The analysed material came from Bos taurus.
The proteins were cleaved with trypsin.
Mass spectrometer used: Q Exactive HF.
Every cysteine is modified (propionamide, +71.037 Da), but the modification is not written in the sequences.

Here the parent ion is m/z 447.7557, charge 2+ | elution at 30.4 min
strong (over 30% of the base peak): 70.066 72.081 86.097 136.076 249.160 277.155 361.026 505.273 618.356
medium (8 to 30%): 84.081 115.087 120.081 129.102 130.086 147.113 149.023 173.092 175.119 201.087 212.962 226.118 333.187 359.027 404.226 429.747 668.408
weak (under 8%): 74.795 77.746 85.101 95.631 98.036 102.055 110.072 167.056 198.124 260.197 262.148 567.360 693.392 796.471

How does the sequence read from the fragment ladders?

The precursor has m/z 447.7557 and charge 2+, which gives a neutral mass of 893.497 Da.

y-ion ladder, read starting at the C-terminus, from H2O plus a proton (19.018):
y1 175.119: +156.101 = R
y2 262.148: +87.029 = S
y3 333.187: +71.039 = A
y4 404.226: +71.039 = A
y5 505.273: +101.047 = T
y6 618.356: +113.083 = L/I
Gap from the last y ion to MH+: 276.15 = a gap that may be L/I + Y (this step gives no order)

So far the sequence reads <276.15>LTAASR, with masses in place of the unread parts. I and L are not distinguished.

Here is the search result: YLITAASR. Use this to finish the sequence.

YL accounts for the 276.15 gap (calc. 276.147).
Total: 893.497 Da calculated, 893.497 Da from the precursor.

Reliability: 99%
Fragment matches:
y1 +R	175.119
y2 +S	262.148
y3 +A	333.187
y4 +A	404.226
y5 +T	505.273
y6 +I	618.356
b2 +YL	277.155
a2	249.160
internal-TA	173.092
imm L/I	86.097
imm Y	136.076